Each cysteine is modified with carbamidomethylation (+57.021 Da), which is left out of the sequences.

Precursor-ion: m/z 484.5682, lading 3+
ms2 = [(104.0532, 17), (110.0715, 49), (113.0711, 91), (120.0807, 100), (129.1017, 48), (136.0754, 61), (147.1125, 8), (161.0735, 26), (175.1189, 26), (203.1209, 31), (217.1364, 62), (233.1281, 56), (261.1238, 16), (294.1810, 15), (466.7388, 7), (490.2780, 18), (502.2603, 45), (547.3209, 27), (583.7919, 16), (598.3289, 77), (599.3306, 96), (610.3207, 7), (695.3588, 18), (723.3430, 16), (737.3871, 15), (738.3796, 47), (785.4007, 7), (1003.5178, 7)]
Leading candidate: GMPYAFASHFAPR
Reliability: 99%
PTMs: none
Chemical formula: C68H94N18O16S
Mass error: +0.8 ppm
Bond coverage: 6 of 12
Taxon: Pseudomonas putida
Observed mass: 1450.683 Da
Matched peaks:
- 104.0532: immonium M
- 110.0715: immonium H
- 120.0807: immonium F
- 136.0754: immonium Y
- 161.0735: a2
- 175.1189: y1
- 466.7388: y8(2+)
- 490.2780: y4
- 502.2603: y9(2+)
- 583.7919: y10(2+)
- 785.4007: y7
- 1003.5178: y9

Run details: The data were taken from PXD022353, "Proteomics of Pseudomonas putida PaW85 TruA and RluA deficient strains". The analysed material came from Pseudomonas putida KT2440. Conditions of this sample: strain: PaW85 (KT2440 isogenic); material: whole cells; genotype: wild type; medium: M9 glucose + casamino acids; time: mid-log phase. Proteins were cut into peptides with trypsin. Acquisition was done on LTQ Orbitrap XL.